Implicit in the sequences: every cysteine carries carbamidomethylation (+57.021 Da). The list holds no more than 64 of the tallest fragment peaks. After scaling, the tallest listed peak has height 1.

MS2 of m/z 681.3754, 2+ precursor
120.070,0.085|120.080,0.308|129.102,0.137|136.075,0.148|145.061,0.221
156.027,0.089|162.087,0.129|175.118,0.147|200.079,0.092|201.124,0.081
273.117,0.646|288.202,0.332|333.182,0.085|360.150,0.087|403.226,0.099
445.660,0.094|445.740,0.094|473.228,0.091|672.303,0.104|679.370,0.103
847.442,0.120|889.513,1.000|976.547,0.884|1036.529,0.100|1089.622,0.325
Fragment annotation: 889.513 [y7]; 976.547 [y8]; 273.117 [b3]; 288.202 [y2]; 1089.622 [y9]; 145.061 [b2]; 136.075 [Imm-Y]; 175.118 [y1]; 679.370 [y5]; 403.226 [y3]; 473.228 [b5]; 201.124 [IS internal]
Peptide call: SGQISPIYIDLR [99%]
PTMs: none
Calculated mass: 1360.7351 Da
Error: +0.9 ppm
Intensity explained: 73%
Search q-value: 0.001

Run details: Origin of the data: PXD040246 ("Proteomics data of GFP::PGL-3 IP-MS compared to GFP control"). Species sampled: Caenorhabditis elegans. Recorded for this sample: material: embryos; treatment: heat stress (26 °C); extract: GFP-Trap immunoprecipitation. Proteins were subjected to digestion with trypsin. Fragmentation: HCD; instrument: Orbitrap Exploris 480.